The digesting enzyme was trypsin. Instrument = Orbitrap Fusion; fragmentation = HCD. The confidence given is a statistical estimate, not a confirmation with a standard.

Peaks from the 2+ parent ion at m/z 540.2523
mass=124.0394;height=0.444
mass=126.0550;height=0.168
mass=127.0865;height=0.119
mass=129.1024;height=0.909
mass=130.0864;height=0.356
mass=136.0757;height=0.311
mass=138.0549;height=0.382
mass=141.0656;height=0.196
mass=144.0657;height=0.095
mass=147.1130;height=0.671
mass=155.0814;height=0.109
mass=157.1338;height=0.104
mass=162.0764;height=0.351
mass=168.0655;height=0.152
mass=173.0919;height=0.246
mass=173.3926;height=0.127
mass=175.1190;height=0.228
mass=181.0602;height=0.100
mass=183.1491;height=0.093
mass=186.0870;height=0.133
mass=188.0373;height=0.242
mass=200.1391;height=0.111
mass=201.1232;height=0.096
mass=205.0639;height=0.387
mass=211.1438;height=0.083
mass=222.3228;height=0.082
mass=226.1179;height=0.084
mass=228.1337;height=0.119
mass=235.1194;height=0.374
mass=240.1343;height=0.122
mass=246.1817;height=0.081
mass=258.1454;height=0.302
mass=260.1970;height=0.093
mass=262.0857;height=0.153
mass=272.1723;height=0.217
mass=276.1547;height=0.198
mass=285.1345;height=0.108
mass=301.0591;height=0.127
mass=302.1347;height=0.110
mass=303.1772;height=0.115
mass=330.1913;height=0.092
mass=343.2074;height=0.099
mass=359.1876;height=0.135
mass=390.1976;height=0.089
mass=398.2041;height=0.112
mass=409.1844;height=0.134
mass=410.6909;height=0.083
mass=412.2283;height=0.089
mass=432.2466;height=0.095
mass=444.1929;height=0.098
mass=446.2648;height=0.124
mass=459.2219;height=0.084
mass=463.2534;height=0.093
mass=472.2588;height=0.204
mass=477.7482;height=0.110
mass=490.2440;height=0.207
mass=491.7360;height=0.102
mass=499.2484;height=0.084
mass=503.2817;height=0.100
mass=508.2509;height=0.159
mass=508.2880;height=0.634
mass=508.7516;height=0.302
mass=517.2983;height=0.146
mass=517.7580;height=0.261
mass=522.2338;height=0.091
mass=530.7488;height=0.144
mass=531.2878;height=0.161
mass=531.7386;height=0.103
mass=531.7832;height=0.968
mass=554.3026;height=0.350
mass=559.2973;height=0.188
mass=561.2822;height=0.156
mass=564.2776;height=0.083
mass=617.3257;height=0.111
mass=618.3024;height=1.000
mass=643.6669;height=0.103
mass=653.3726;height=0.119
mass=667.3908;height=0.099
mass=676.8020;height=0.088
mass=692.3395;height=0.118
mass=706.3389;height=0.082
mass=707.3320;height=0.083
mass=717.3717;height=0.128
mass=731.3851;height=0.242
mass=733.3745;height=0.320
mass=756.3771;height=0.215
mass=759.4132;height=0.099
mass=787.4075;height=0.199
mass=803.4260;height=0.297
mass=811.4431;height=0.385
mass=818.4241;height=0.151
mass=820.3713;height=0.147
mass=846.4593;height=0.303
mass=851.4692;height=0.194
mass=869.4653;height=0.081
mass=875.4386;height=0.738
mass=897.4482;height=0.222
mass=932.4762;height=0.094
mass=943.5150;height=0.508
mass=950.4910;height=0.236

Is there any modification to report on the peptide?
Yes. To be listed: oxidation on M2 and oxidation on M8.

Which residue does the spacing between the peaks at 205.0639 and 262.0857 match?
The residue matching the gap of 57.0218 is glycine (G), residue mass 57.0215.

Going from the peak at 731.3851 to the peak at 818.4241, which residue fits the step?
The gap comes to 87.0390. The residue that fits is serine (S), residue mass 87.0320.

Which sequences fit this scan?
GM[+15.9949]GSLGAM[+15.9949]APR (prob. 99%)

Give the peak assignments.
b2-CH4SO (141.0656); y1 (175.1190); b2 (205.0639); b3 (262.0857); y2 (272.1723); y3 (343.2074); b5-CH4SO (398.2041); b5-H2O (444.1929); y4 (490.2440); prec-CH4SO^2 (508.2509); prec-NH3^2 (531.7386); y6-CH4SO (554.3026); y5 (561.2822); y6 (618.3024); y7-CH4SO (667.3908); y7 (731.3851); y9-CH4SO (811.4431); y8 (818.4241); y9 (875.4386)
Likely interfering peptide: HPLTDAGIEK (2+), giving y1 (147.1130); b2 (235.1194); y2 (276.1547); y5 (517.2983); b5 (564.2776); b7 (692.3395); y7 (733.3745); y8 (846.4593); y9 (943.5150)